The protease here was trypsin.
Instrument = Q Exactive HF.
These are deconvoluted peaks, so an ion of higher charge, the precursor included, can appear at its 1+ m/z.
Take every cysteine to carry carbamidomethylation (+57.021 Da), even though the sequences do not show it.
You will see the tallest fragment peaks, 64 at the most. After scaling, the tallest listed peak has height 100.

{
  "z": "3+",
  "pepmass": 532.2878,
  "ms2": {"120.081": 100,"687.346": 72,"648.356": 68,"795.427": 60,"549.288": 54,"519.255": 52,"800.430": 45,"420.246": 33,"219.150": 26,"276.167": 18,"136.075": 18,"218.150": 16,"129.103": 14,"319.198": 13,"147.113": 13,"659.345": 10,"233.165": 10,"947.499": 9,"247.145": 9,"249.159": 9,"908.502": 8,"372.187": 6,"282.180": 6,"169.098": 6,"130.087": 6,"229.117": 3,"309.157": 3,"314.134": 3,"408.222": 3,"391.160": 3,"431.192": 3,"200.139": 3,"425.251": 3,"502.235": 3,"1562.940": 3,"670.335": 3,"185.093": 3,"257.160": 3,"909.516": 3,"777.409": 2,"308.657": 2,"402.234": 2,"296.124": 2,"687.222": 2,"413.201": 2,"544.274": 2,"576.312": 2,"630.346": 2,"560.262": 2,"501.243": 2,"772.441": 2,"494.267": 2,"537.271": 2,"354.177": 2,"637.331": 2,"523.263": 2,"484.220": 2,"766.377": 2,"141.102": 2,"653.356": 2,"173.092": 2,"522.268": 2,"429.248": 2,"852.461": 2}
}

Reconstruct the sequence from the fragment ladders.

Given a precursor m/z of 532.2878 and a charge of 3+, the neutral mass equals 1593.842 Da.

Take water plus a proton (19.018) as the start and read the y series from the C-terminus:
y1 147.113: +128.095 = K
y2 218.150: +71.037 = A
y3 319.198: +101.048 = T
y4 420.246: +101.048 = T
y5 549.288: +129.042 = E
y6 648.356: +99.068 = V
y7 795.427: +147.071 = F
y8 908.502: +113.075 = L/I
Remaining mass between the last y ion and MH+: 686.35 = an unread stretch

b-ion ladder, read starting at the N-terminus, from a single proton (1.007):
b2 257.160: +256.153 = a mass that would fit K + Q
b3 372.187: +115.027 = D
b4 519.255: +147.068 = F
b6 687.346: +168.091 = a mass that would fit A + P
b7 800.430: +113.084 = L/I
b8 947.499: +147.069 = F

These singly charged ions give only part of the sequence: <gap 256.153>DF<gap 168.091>LFVETTAK. Each L may be isoleucine.

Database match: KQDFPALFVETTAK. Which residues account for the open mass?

256.153 = KQ (calculated 256.154)
168.091 = PA (calculated 168.090)
Calculated mass 1593.840 Da; observed 1593.842 Da.

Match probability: 0.99
Fragment ions: b2-H2O^2 = 120.081, y1-H2O = 129.103, y1-NH3 = 130.087, internal-PA-CO = 141.102, y1 = 147.113, internal-PA = 169.098, internal-TA = 173.092, y2-H2O = 200.139, y2 = 218.150, internal-FV-CO = 219.150, internal-VE = 229.117, internal-FV = 247.145, b2 = 257.160, internal-PAL = 282.180, b5^2 = 308.657, y3 = 319.198, b3-H2O = 354.177, b3 = 372.187, internal-QDF = 391.160, y4-H2O = 402.234, y4 = 420.246, internal-FPAL = 429.248, internal-DFPA = 431.192, b4-H2O = 501.243, b4 = 519.255, y5 = 549.288, y6-H2O = 630.346, y6 = 648.356, b6 = 687.346, y7-H2O = 777.409, y7 = 795.427, b7 = 800.430, y8 = 908.502, b8 = 947.499